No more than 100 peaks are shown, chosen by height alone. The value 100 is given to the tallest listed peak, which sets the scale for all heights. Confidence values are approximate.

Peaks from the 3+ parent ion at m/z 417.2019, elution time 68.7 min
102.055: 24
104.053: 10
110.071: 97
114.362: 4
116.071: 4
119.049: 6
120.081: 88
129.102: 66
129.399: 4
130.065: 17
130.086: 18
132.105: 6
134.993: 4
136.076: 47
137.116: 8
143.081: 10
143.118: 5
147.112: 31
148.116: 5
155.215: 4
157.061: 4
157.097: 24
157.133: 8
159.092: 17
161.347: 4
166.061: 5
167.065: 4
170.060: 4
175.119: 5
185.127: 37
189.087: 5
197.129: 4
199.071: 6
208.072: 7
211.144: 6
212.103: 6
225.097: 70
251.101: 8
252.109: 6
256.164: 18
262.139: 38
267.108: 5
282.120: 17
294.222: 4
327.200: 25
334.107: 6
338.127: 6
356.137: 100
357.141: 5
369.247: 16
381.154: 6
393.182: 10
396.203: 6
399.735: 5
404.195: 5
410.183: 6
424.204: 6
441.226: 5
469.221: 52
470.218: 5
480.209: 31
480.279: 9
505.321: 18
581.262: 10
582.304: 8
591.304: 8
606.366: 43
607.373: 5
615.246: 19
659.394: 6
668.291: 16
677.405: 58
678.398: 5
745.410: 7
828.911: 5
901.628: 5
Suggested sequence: SHMLLSTSMDK (confidence 0.99)
Modified residues: none
Elemental formula: C51H88N14O18S2
Bonds covered: 9 of 10
Taxon: Homo sapiens
Measured neutral mass: 1248.584 Da
Labelled peaks: 104.053 imm M, 110.071 imm H, 129.102 y(1)-H2O, 130.086 y(1)-NH3, 147.112 y(1), 148.116 y(1) M+1, 225.097 b(2), 262.139 y(2), 334.107 internal-SMD, 338.127 b(3)-H2O, 356.137 b(3), 357.141 b(3) M+1, 393.182 y(3), 441.226 a(4), 469.221 b(4), 480.209 y(4), 581.262 y(5), 582.304 b(5), 668.291 y(6)

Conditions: The sample is from Homo sapiens. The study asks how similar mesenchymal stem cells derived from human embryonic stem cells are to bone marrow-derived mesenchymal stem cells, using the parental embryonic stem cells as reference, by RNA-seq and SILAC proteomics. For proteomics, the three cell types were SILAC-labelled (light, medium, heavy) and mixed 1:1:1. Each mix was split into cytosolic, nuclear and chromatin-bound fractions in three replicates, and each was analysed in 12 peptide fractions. The digestion used trypsin. Fragmentation = HCD.